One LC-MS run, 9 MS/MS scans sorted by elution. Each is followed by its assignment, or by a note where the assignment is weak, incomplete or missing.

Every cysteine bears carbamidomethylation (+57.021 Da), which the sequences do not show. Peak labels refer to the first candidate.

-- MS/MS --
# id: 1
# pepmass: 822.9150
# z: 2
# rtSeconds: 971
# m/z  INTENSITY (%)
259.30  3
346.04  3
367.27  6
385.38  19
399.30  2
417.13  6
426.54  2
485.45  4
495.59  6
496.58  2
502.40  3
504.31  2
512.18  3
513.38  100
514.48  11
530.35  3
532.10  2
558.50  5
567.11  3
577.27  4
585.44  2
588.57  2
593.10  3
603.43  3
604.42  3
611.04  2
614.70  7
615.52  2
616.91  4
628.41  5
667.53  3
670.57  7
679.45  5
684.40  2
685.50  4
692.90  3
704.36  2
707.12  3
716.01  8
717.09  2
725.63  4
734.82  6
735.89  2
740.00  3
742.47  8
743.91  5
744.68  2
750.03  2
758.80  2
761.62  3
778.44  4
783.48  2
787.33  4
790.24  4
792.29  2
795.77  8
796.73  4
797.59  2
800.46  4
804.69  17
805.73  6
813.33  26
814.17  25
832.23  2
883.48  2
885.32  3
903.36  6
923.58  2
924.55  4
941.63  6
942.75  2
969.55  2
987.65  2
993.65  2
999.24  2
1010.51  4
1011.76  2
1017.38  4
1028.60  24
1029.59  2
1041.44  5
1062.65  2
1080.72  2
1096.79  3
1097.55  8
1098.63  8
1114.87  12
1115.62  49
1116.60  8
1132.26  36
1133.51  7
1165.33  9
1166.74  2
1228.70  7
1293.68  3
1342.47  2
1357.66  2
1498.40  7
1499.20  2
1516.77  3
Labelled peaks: none
Leading candidate: unknown
Observed mass: 1643.815 Da

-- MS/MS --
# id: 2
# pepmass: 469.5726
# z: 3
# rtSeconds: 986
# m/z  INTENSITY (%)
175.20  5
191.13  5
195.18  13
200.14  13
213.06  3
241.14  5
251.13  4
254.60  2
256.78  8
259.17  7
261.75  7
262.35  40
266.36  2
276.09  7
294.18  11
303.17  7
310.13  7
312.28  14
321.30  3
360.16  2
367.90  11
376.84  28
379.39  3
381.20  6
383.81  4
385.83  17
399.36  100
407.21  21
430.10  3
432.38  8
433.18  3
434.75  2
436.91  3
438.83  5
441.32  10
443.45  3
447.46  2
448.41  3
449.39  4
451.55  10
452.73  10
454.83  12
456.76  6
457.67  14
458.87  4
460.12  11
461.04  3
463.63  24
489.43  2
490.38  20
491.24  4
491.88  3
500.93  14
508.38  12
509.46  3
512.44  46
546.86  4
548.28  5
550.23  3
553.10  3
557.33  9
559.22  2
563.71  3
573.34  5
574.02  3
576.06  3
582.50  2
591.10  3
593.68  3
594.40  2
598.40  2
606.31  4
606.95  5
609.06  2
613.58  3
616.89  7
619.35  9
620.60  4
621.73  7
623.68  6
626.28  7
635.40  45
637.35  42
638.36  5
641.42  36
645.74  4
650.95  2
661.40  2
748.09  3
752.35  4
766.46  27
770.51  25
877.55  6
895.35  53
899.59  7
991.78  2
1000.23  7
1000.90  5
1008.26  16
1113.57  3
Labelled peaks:
y(1) +R 175.20
y(2) +S 262.35
y(3) +H 399.36
y(3)^2+ 200.14
y(4) +I 512.44
y(4)^2+ 256.78
y(5) +E 641.42
y(6) +E 770.51
y(6)^2+ 385.83
y(7) +E 899.59
y(8)^2+ +T 500.93
y(9) +L 1113.57
y(9)^2+ 557.33
y(11)^2+ +GV 635.40
b(2) +HG 195.18
b(3) +V 294.18
b(4) +L 407.21
b(5) +T 508.38
b(6) +E 637.35
b(7) +E 766.46
b(8) +E 895.35
y(7)-18^2+ 441.32
b(5)-18 490.38
b(6)-18 619.35
y(6)-18^2+ or b(10)-18^3+ 376.84
prec-18^3+ 463.63
b(5)-18 iso1 491.24
b(5) iso1 509.46
b(6) iso1 638.36
Leading candidate: HGVLTEEEIHSR
Assignment confidence: 99%
Calculated monoisotopic mass: 1405.6950 Da
Explained intensity: 65%
Observed mass: 1405.696 Da
Residues whose order the peaks leave open: none

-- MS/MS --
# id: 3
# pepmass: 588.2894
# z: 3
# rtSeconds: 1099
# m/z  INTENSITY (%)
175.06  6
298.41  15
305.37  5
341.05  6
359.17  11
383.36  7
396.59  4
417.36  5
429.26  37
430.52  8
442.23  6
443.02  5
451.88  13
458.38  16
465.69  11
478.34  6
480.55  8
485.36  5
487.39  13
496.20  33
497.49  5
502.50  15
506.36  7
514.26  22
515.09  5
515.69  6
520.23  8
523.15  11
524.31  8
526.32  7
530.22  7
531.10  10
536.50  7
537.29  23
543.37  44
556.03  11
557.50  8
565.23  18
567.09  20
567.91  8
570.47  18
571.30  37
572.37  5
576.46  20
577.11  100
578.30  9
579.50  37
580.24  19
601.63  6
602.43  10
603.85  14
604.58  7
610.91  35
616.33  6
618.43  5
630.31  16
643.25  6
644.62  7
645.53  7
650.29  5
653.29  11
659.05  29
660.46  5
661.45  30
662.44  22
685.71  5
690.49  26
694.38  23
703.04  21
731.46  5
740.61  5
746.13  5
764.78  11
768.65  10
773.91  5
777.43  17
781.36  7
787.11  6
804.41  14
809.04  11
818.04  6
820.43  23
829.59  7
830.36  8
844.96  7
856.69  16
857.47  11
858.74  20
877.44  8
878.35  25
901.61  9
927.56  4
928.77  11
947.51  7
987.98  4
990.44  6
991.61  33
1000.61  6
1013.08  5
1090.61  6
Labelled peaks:
y(4) 429.26
y(5) +N 543.37
y(6) +F 690.49
y(7) +N 804.41
y(12)^2+ 653.29
y(13)^2+ +V 703.04
y(14)^2+ +M 768.65
y(15)^2+ +V 818.04
b(3) +KVM 359.17
b(4) +V 458.38
b(6) +GD 630.31
b(7) +T 731.46
b(9)^2+ +NN 480.55
b(10)^2+ +N 537.29
b(11)^2+ +F 610.91
y(5)-17 526.32
b(12)-18^2+ 659.05
a(5) 487.39
b(15)^2+ or y(15)-18^2+ 809.04
Leading candidate: KVMVGDTNNNFNPNAK
Assignment confidence: 99%
Calculated monoisotopic mass: 1761.8468 Da
Explained intensity: 26%
Observed mass: 1761.846 Da
Residues whose order the peaks leave open: G5-D6, P13-K16

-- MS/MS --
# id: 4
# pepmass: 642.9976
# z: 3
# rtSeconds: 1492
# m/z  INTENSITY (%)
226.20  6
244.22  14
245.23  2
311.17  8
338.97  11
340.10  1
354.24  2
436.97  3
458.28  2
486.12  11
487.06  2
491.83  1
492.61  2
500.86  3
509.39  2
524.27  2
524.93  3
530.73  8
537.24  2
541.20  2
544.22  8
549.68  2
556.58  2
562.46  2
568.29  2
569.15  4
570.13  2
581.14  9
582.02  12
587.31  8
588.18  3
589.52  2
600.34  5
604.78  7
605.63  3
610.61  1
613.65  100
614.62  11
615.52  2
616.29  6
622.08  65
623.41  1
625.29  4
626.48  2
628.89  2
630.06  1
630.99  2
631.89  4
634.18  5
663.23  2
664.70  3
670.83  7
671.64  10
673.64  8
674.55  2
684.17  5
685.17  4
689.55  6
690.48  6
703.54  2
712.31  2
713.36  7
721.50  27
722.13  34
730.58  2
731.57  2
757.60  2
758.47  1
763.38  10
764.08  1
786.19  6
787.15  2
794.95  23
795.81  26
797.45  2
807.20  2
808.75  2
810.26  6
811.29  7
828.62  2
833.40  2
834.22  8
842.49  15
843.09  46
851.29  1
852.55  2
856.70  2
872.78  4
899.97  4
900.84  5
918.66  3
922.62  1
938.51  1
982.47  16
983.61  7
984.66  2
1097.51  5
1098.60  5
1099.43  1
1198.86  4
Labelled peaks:
y(2) +PK 244.22
y(8)^2+ 500.86
y(10)^2+ +PQ 613.65
y(11)^2+ +D 670.83
y(12)^2+ +T 721.50
y(13)^2+ +F 794.95
b(3) +(pyro)-QNI 338.97
b(4) +F 486.12
b(5) +T 587.31
y(8)-18 982.47
a(3) 311.17
b(14)^2+ or y(14)-18^2+ 842.49
b(4) iso1 487.06
b(5) iso1 588.18
y(8)-18 iso1 983.61
Leading candidate: (pyro)-QNIFTDPQKPM(ox)RVEPK
Assignment confidence: 99%
Calculated monoisotopic mass: 1925.9669 Da
Explained intensity: 35%
Observed mass: 1925.971 Da
Residues whose order the peaks leave open: Q1-I3, P7-Q8, K9-E14, P15-K16

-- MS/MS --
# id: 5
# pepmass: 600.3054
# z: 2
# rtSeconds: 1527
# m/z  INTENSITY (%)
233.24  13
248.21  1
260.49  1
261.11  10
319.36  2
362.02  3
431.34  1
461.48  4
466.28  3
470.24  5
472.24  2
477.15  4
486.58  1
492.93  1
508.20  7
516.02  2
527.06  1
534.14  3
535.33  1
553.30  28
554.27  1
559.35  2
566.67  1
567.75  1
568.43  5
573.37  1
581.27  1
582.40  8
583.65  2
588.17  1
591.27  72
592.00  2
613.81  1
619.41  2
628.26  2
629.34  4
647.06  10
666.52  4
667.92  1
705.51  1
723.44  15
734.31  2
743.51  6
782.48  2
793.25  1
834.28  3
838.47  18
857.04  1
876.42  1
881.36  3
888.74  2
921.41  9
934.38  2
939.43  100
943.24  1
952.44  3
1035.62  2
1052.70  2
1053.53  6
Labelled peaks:
y(4) 466.28
y(5) +S 553.30
y(6) +I 666.52
y(7) +G 723.44
y(8) +D 838.47
y(9) +T 939.43
y(9)^2+ 470.24
y(10) +I 1052.70
b(2) +FI 261.11
b(4) +TD 477.15
b(5) +G 534.14
b(6) +I 647.06
b(8) +SM(ox) 881.36
b(9) +A 952.44
b(10) +T 1053.53
y(9)-18 921.41
b(6)-18 629.34
a(2) 233.24
prec-18^2+ 591.27
y(5) iso1 554.27
Leading candidate: FITDGISM(ox)ATK
Assignment confidence: 99%
Calculated monoisotopic mass: 1198.5904 Da
Explained intensity: 79%
Observed mass: 1198.596 Da
Residues whose order the peaks leave open: none

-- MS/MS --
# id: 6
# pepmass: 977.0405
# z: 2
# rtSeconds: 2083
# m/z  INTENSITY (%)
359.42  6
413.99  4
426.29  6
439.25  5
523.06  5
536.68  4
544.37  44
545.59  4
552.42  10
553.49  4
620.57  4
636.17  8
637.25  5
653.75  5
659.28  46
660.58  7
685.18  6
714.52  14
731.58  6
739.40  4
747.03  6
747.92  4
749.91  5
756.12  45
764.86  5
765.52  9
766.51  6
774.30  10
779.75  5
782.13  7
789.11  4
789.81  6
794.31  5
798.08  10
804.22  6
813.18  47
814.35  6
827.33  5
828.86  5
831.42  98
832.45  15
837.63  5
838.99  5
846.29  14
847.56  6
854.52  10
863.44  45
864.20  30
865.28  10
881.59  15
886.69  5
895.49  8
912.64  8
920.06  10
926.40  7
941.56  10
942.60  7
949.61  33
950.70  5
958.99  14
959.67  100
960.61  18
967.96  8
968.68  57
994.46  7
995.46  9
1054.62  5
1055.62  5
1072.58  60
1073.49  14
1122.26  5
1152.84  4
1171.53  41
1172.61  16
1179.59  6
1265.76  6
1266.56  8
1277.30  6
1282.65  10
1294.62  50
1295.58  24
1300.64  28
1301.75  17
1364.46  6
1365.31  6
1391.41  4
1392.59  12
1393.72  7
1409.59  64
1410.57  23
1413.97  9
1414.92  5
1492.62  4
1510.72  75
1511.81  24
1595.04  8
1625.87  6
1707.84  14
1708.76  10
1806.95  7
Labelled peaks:
y(5) 544.37
y(6) +D 659.28
y(7) +D 774.30
y(8) +G 831.42
y(9) +K 959.67
y(10) +I 1072.58
y(11) +V 1171.53
y(12) +E 1300.64
y(13) +I 1413.97
y(14) +P 1510.72
y(14)^2+ 756.12
y(15)^2+ +N 813.18
y(17)^2+ +LT 920.06
b(8) 881.59
b(9) +I 994.46
b(11) +KG 1179.59
b(12) +D 1294.62
b(13) +D 1409.59
b(15)^2+ +GQ 798.08
b(16) +I 1707.84
b(17) +V 1806.95
y(9)-18 941.56
y(10)-18 1054.62
y(10)-17 1055.62
y(12)-18 1282.65
b(4)-17 426.29
b(5)-17 523.06
b(6)-17 636.17
b(7)-17 765.52
b(13)-17 1392.59
a(12) 1266.56
b(16)^2+ or y(16)-18^2+ 854.52
b(8)-18 or y(16)^2+ 863.44
prec-18^2+ 967.96
y(8) iso1 832.45
y(9)-18 iso1 942.60
y(9) iso1 960.61
y(10) iso1 1073.49
y(11) iso1 1172.61
b(12) iso1 1295.58
y(12) iso1 1301.75
b(13)-17 iso1 1393.72
b(13) iso1 1410.57
y(13) iso1 1414.92
y(14) iso1 1511.81
b(16) iso1 1708.76
Leading candidate: NLTNPIEVIKGDDGQIVK
Assignment confidence: 99%
Calculated monoisotopic mass: 1952.0579 Da
Explained intensity: 72%
Observed mass: 1952.066 Da
Residues whose order the peaks leave open: L2-T3, G14-Q15

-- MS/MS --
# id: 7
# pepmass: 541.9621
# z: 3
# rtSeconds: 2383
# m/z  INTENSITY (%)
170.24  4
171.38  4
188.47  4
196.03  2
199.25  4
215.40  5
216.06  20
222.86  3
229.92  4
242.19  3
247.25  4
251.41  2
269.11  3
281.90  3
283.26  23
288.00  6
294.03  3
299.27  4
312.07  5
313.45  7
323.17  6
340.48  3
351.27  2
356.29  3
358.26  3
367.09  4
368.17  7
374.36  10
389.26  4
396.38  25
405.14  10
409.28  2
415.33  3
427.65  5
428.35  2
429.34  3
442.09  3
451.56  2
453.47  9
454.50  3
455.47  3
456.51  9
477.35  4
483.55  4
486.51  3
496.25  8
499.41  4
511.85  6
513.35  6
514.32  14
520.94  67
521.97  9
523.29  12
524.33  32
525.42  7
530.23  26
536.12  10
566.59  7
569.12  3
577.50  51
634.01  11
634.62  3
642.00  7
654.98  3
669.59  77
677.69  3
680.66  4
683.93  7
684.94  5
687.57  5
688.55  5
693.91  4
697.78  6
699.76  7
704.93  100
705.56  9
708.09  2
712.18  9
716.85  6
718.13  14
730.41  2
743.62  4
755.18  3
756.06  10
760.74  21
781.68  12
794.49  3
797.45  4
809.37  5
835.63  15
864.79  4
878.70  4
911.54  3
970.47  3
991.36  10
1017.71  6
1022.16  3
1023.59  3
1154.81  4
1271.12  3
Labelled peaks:
y(3) +IEK 389.26
y(7) 797.45
y(8) +N 911.54
y(8)^2+ 456.51
y(9)^2+ +E 520.94
y(10)^2+ +I 577.50
y(11)^2+ +L 634.01
y(12)^2+ +A 669.59
y(13)^2+ +A 704.93
b(2) +NT 216.06
b(4) +AA 358.26
b(10)^2+ 514.32
b(3)-18 269.11
b(8)-18^2+ 405.14
prec-18^3+ 536.12
Leading candidate: NTAALIENSLHAIEK
Assignment confidence: 99%
Calculated monoisotopic mass: 1622.8628 Da
Explained intensity: 42%
Observed mass: 1622.864 Da
Residues whose order the peaks leave open: N1-T2, S9-L10, H11-A12, I13-K15

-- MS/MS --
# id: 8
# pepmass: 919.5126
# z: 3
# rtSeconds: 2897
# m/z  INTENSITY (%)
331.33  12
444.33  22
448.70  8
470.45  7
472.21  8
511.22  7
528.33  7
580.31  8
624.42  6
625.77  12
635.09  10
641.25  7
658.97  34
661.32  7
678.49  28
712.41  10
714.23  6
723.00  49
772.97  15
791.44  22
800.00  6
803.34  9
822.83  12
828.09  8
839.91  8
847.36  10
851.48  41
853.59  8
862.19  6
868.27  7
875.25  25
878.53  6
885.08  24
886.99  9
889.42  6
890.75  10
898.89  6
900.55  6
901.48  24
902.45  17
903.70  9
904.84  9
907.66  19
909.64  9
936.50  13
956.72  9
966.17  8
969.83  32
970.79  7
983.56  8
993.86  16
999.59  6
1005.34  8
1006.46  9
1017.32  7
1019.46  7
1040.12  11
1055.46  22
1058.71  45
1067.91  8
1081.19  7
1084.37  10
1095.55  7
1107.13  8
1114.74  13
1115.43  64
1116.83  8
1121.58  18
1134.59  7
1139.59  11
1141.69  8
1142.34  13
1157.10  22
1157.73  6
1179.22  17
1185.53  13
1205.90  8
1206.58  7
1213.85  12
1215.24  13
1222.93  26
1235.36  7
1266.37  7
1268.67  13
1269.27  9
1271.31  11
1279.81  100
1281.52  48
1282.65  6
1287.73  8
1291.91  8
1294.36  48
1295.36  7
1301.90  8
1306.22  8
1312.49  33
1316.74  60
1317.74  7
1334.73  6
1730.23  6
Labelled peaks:
y(4) 444.33
y(6) +YA 678.49
y(7) +I 791.44
y(8) +V 890.75
y(9) +D 1005.34
y(12) +PLT 1316.74
y(12)^2+ 658.97
y(13)^2+ +K 723.00
y(15)^2+ +TV 822.83
y(16)^2+ +G 851.48
y(18)^2+ +GL 936.50
y(19)^2+ +D 993.86
y(20)^2+ +E 1058.71
y(21)^2+ +L 1115.43
y(22)^2+ +Q 1179.22
y(23)^2+ +S 1222.93
y(24)^2+ +N 1279.81
y(24)^3+ 853.59
b(5) 528.33
b(6) +L 641.25
b(10) 1055.46
b(13) +GTV 1312.49
b(19)^2+ 983.56
b(20)^2+ +I 1040.12
b(21)^2+ +Y 1121.58
b(22)^2+ +A 1157.10
b(24)^2+ +GV 1235.36
b(25)^2+ +I 1291.91
y(6)-17 661.32
b(5)-17 511.22
b(11)-17 1095.55
b(23)^2+ or a(12) 1185.53
y(23)-18^2+ or b(12) 1213.85
y(12) iso1 1317.74
Leading candidate: VVNSQLEDGLGTVKPLTDVIYAGVIR
Assignment confidence: 99%
Calculated monoisotopic mass: 2755.5120 Da
Explained intensity: 52%
Observed mass: 2755.516 Da
Residues whose order the peaks leave open: G9-L10, T12-V13, P15-T17, G23-V24

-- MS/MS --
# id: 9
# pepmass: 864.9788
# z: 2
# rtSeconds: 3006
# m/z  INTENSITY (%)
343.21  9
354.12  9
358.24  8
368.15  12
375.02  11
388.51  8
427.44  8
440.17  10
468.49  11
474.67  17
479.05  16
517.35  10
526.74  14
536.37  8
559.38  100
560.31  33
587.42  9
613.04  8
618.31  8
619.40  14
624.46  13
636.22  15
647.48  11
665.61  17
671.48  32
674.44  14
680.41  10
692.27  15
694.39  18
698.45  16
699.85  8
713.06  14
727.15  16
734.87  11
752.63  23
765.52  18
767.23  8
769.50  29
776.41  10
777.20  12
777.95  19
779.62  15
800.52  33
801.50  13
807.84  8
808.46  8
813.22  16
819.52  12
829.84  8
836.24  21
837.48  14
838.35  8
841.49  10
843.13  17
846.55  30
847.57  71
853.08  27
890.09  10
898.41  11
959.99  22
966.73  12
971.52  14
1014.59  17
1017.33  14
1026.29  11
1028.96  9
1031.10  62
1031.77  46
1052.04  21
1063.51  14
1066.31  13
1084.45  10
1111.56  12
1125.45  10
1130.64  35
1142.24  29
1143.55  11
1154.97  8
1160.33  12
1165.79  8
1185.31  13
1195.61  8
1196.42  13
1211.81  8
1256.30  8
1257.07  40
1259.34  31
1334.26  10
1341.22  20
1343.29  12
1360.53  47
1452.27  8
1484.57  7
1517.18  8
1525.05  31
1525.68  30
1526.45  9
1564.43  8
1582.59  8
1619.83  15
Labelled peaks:
y(5) 517.35
y(10) 1031.10
y(11) +V 1130.64
y(12) +E 1259.34
y(13) +T 1360.53
b(7) 698.45
b(8) +A 769.50
b(15) 1525.68
b(16) +G 1582.59
b(7)-18 680.41
b(12)-17 1195.61
Leading candidate: VLGVTEVANSLEEAIGK
Assignment confidence: 99%
Calculated monoisotopic mass: 1727.9305 Da
Explained intensity: 17%
Observed mass: 1727.943 Da
Residues whose order the peaks leave open: V1-V4, N9-E12, E13-I15

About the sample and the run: The study's record names Acetobacterium wieringae and Anaerotignum neopropionicum DSM 3847. Experimental condition: strain: Acetobacterium wieringae strain JM + Anaerotignum neopropionicum DSM 3847; material: cell pellet; treatment: carbon monoxide with 20 mM acetate; medium: basal medium with 1 mM formate, 0.1 g/L yeast extract, 20 mM acetate, CO/N2/CO2 (50:30:20) headspace; time: day 15; extract: SDS lysate, in-gel trypsin digest; fraction: gel slice 1. Digestion enzyme: trypsin. Acquisition details: instrument LTQ Orbitrap, fragmentation CID. Fragment m/z values are accurate only to about 0.5.